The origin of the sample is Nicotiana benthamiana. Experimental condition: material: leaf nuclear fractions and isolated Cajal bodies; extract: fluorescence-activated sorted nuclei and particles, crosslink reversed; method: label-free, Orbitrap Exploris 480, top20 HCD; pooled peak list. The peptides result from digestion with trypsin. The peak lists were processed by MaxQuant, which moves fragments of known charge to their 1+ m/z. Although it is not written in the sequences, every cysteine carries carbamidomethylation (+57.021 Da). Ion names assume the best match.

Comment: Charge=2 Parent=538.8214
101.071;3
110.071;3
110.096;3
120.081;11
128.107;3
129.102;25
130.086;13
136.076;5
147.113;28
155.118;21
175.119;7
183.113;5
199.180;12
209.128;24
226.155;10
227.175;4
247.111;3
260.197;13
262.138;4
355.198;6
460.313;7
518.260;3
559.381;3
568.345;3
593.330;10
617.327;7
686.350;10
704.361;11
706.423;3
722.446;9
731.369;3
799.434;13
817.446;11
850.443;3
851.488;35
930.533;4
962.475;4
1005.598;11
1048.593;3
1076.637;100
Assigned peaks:
y1	147.113
y2	260.197
y4	460.313
y5	559.381
y6	722.446
y7	851.488
b2	226.155
b3	355.198
b4	518.260
b5	617.327
b6	704.361
b7	817.446
b8	930.533
y1-H2O	129.102
y1-NH3	130.086
b2-NH3	209.128
b6-H2O	686.350
b7-H2O	799.434
prec	1076.637
int. LL-CO	199.180
int. LL	227.175
immonium Y	136.076
What it could be: {"[Delta:H(2)C(2)]-AKEYVSLLK": "85%"}
Calculated mass: 1075.6277 Da; Backbone bonds with an ion: 7 of 8; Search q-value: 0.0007; Residues the ladder does not order: A1-K2